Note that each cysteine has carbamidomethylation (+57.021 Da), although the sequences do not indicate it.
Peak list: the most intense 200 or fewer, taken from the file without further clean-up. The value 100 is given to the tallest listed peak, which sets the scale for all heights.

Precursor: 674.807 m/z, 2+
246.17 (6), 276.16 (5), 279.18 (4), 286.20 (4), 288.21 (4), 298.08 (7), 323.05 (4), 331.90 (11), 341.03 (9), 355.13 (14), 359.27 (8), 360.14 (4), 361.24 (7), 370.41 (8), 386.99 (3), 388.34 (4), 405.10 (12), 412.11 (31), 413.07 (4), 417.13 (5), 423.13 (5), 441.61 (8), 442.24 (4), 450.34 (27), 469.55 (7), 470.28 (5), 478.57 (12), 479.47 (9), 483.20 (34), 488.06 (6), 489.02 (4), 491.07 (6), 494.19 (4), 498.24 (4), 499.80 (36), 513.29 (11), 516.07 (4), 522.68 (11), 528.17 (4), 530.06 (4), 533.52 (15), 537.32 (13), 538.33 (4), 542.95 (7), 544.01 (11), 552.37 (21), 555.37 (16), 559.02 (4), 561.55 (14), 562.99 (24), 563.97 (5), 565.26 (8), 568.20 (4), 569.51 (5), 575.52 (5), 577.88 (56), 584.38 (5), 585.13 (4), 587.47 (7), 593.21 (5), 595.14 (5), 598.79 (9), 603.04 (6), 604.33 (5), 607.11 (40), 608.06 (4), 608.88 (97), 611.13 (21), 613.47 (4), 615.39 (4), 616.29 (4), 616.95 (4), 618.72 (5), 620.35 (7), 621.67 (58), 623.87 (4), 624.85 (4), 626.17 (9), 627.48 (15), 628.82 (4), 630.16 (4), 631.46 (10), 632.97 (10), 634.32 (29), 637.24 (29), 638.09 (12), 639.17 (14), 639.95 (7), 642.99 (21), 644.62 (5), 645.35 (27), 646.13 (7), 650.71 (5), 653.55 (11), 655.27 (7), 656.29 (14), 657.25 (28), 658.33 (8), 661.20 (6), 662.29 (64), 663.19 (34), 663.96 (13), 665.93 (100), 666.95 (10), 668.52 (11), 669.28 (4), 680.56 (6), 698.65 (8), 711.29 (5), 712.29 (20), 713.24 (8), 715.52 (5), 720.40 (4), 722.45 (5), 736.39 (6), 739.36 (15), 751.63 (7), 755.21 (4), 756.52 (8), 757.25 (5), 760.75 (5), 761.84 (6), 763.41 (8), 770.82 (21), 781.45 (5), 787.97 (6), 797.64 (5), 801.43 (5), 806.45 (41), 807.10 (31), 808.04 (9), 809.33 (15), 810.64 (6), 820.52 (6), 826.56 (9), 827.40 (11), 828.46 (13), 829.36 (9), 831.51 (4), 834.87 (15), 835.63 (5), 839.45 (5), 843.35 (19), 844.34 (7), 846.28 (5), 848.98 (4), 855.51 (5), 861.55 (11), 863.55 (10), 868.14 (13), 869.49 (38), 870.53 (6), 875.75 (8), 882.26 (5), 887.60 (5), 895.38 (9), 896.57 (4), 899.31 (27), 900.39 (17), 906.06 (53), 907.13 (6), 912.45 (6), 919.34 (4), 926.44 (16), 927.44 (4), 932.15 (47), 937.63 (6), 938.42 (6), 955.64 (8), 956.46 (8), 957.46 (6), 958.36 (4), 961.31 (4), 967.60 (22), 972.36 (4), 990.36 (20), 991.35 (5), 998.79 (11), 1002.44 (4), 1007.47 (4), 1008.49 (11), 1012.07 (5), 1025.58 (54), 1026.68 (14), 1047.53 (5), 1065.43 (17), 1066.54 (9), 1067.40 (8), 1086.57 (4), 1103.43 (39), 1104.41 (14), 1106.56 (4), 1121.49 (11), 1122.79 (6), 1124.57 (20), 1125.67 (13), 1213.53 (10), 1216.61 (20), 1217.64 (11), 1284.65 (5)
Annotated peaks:
  246.17 y2 +IN
  359.27 y3 +I
  637.24 y5 +DY
  736.39 y6 +V
  899.31 y7 +Y
  712.29 b6
  827.40 b7 +D
  990.36 b8 +Y
  1103.43 b9 +I
  1216.61 b10 +I
  331.90 b3-NH3
  595.14 b5-H2O
  809.33 b7-H2O
  972.36 b8-H2O
  665.93 p-H2O(2+)
  638.09 y5+i
  713.24 b6+i
  900.39 y7+i
  991.35 b8+i
  1104.41 b9+i
  1217.64 b10+i
Interpretation: NM[+15.9949]STYVDYIIN - low, 55%
Precursor neutral mass: 1347.599 Da

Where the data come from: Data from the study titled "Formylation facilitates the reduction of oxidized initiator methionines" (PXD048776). Species sampled: Escherichia coli. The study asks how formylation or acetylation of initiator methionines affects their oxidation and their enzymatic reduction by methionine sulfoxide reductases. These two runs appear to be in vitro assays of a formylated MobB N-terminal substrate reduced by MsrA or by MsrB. Recorded for this sample: method: C18 nanoLC, Orbitrap Fusion Lumos, positive mode, DDA CID. The protease here was trypsin. Frag. method: CID. Low-resolution MS/MS; allow 0.5 m/z on fragment masses.